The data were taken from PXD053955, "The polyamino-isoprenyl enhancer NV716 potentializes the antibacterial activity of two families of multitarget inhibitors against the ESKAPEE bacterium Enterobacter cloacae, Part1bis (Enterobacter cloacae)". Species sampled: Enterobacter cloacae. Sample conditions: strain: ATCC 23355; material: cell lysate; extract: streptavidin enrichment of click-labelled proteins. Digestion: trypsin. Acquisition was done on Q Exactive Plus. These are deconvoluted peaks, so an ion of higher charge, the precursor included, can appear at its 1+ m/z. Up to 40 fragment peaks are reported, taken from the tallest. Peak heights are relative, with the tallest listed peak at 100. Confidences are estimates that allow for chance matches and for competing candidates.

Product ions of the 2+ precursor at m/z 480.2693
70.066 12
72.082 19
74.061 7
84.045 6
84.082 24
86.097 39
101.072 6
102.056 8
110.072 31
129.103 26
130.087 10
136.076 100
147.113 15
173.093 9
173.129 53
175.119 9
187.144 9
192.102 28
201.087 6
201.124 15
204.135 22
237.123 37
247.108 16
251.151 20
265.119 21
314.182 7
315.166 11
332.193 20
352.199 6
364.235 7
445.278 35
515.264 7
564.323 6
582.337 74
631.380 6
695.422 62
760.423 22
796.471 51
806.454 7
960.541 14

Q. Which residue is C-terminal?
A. Lysine (K)

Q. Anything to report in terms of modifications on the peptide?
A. No modification to report.

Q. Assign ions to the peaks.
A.
  74.061 imm. T
  84.045 imm. Q-NH3
  84.082 imm. K-NH3
  86.097 imm. L/I
  101.072 imm. Q
  110.072 imm. H
  129.103 y1-H2O
  130.087 y1-NH3
  136.076 imm. Y
  147.113 y1
  204.135 y2
  237.123 a2
  247.108 b2-H2O
  251.151 int LH
  265.119 b2
  314.182 y3-H2O
  315.166 y3-NH3
  332.193 y3
  352.199 int TLH
  364.235 int LHL
  445.278 y4
  515.264 b4
  582.337 y5
  695.422 y6
  796.471 y7

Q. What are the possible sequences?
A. {"YTLHLQGK": "99%"}

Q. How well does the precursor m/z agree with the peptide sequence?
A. Since the calculated m/z is 480.2691, the error works out to +0.4 ppm.

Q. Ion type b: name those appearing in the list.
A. b2 and b4.

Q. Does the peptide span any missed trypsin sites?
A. There are none.

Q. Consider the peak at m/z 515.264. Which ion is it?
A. The identity of the m/z 515.264 peak is b4: the first 4 residues (YTLH), charge 1+.